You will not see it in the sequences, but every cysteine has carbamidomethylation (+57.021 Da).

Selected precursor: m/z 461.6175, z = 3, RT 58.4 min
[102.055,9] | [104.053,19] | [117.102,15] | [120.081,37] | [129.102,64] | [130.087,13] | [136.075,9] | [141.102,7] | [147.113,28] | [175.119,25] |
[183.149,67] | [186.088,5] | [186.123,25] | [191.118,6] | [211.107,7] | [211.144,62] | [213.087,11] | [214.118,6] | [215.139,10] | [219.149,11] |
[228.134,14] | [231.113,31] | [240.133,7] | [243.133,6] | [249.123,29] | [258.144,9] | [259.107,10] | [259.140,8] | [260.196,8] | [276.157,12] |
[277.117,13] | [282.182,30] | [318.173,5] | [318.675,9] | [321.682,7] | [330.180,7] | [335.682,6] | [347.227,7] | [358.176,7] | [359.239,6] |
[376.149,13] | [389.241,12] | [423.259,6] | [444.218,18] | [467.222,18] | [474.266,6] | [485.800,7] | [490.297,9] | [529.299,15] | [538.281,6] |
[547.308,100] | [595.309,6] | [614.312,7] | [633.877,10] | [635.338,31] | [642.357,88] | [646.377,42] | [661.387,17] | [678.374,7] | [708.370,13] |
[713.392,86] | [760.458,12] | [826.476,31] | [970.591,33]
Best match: VQGKPIVNSISLK
Assignment confidence: 0.90
Elemental formula: C62H111N17O18 | Mass error: +1.0 ppm | Matched intensity: 17% | Cleavages seen: 7 of 12 | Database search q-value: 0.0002 | Measured neutral mass: 1381.831 Da | Order not fixed by the main ion series: V1-Q2, G3-K4, P5-I6, N8-I10
Identified fragments:
129.102: y1-H2O
130.087: y1-NH3
147.113: y1
211.107: b2-NH3
228.134: b2
260.196: y2
347.227: y3
485.800: y9^2+
633.877: y12-NH3^2+
661.387: y6
760.458: y7
970.591: y9

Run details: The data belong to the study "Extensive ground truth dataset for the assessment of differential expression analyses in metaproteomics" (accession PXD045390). Digested with trypsin. Instrument = Orbitrap Exploris 480; fragmentation = HCD.